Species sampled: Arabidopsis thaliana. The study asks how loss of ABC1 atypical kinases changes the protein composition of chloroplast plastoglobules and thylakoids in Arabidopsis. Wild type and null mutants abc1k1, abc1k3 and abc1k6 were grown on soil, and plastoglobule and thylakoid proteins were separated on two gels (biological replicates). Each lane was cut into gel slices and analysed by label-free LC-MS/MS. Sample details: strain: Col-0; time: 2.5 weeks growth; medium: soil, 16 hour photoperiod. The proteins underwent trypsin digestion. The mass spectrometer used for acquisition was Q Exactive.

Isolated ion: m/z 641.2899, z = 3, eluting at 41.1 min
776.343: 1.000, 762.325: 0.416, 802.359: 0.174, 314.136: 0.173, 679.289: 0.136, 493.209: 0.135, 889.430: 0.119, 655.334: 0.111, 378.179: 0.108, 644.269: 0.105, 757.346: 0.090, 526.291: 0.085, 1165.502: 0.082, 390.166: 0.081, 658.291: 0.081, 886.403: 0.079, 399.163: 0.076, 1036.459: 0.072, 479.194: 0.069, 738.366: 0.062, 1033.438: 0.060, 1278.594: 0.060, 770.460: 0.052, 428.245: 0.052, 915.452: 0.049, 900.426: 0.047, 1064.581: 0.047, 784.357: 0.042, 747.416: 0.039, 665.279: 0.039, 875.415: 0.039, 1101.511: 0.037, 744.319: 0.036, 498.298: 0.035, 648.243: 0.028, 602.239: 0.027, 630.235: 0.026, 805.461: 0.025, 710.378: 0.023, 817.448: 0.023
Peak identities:
m/z 378.18: y3
m/z 493.21: y4
m/z 679.29: y5
m/z 776.34: y6
m/z 889.43: y7
m/z 1036.46: y8
m/z 1165.50: y9
m/z 1278.59: y10
m/z 644.27: b6
m/z 757.35: b7
m/z 886.40: b8
m/z 1033.44: b9
m/z 1101.51: y9-64
m/z 314.14: internal PTD
m/z 526.29: internal PTDVL
m/z 630.24: internal PWDGC[+71.0371]
m/z 655.33: internal PTDVLE
Candidate: AC[+57.0215]PTDVLEM[+15.9949]IPWDGC[+71.0371]K
Match confidence: favoured
Also possible: none
Observed mass: 1920.848 Da